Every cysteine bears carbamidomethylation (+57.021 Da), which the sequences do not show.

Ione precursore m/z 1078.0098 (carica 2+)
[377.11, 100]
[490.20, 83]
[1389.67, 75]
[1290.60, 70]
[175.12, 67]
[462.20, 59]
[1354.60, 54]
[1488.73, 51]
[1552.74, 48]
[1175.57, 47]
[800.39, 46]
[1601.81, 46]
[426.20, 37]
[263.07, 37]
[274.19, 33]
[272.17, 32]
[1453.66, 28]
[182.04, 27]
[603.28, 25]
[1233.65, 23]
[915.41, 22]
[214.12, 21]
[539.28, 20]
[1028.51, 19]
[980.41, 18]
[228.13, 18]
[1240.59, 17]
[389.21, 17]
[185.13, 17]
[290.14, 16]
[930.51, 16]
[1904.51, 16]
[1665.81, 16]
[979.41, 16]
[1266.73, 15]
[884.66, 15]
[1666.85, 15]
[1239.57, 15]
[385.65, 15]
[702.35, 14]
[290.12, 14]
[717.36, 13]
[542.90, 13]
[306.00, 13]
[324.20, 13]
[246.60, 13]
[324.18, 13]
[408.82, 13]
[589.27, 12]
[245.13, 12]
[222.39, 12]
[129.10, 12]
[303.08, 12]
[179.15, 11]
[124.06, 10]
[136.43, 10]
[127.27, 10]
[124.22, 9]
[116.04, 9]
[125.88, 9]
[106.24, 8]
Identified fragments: 175.12 y1 +R, 290.14 y2 +D, 717.36 y6, 979.41 y8 +DM[+15.9949], 1239.57 y10 +FI, 1354.60 y11 +D, 1453.66 y12 +V, 1552.74 y13 +V, 263.07 b2 +DM[+15.9949], 377.11 b4 +GG, 490.20 b5 +I, 603.28 b6 +I, 702.35 b7 +V, 800.39 y7-CH4SO, 915.41 y8-CH4SO, 1028.51 y9-CH4SO, 1175.57 y10-CH4SO, 1290.60 y11-CH4SO, 1389.67 y12-CH4SO, 1488.73 y13-CH4SO, 1601.81 y14-CH4SO, 426.20 b5-CH4SO, 539.28 b6-CH4SO, 462.20 a5, 228.13 int. GGI, 980.41 y8 isotope
Best hit: DM[+15.9949]GGIIVVDFIDM[+15.9949]NLAEDR
ID confidence: 0.99
Modifications: oxidation on M2 and oxidation on M13
Order not fixed by the main ion series: D1-M2, F10-I11, D12-M13, N14-E17

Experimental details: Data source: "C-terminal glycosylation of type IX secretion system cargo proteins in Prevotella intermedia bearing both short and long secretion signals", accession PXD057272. Species of origin: Prevotella intermedia ATCC 25611 = DSM 20706. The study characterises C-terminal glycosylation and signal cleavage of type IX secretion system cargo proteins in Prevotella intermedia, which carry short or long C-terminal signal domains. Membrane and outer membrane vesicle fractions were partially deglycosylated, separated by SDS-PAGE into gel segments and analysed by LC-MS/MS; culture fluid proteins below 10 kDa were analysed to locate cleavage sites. Anaerobic culture 24 h; membrane, vesicle and culture fluid fractions; partial TFMS deglycosylation; SDS-PAGE into 12 gel segments, in-gel trypsin digestion; nanoLC-MS/MS on Orbitrap Fusion Lumos with FAIMS (-25/-45 V), HCD and targeted CID. The sample: strain: ATCC 25611; medium: brain-heart infusion and tryptic soy broth with hemin, vitamin K and cysteine; time: 24 h growth. The peptides come from proteins digested with trypsin. Instrument of acquisition: Orbitrap Fusion Lumos.